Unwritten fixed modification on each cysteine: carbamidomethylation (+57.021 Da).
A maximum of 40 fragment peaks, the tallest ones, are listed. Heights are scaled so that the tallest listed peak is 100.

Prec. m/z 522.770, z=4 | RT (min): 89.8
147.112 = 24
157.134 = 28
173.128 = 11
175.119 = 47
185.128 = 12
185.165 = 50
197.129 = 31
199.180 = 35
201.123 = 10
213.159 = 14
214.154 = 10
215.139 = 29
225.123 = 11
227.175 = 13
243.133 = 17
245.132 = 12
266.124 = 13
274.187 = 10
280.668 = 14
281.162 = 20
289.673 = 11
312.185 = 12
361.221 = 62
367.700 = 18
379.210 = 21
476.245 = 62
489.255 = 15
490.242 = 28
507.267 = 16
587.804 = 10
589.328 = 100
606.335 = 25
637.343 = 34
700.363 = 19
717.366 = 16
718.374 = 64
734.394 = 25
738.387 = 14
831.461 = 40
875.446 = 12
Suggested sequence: IIALEQDMAVEHTPEHVR
Confidence in the match: 90%
Other candidates: none
Mods: none | Explained intensity: 19% | Bond coverage: 7 of 17 | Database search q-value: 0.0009 | From protein: Syntaxin-binding protein 1 (uncp-18, O44412) | Location: 347-364 | Neutral mass: 2087.051 Da | Residues the ladder does not order: A3-M8, A9-E11, P14-H16
Peak identities:
- y1, 175.12
- y2, 274.19
- y5, 637.34
- y6, 738.39
- y7, 875.45
- y10++, 587.80
- b2, 227.18
- b13-H2O++, 717.37
- a2, 199.18

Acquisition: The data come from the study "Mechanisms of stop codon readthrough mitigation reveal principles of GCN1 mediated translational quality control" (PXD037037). Species in the dataset: Caenorhabditis elegans and Homo sapiens. The digestion used trypsin. Measured on Q Exactive HF (HCD).